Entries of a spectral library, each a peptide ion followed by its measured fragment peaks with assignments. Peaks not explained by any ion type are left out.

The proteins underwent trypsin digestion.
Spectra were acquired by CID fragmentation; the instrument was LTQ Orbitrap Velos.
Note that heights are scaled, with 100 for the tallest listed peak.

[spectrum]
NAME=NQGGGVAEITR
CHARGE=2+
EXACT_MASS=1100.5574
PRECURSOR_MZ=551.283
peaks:
175.1185 <9>[y1] 226.0817 <14>[b2-NH3] 243.1083 <32>[b2] 276.1669 <9>[y2] 300.1297 <5>[b3]
389.2496 <12>[y3] 494.2628 <9>[y10^2] 496.2135 <10>[b6-NH3] 513.2407 <14>[b6] 518.2933 <14>[y4]
567.2513 <5>[b7-NH3] 589.3284 <41>[y5] 688.3908 <6>[y6] 745.4193 <10>[y7] 802.4369 <17>[y8]
826.3979 <4>[b9] 859.4610 <100>[y9]
Confidence: 99%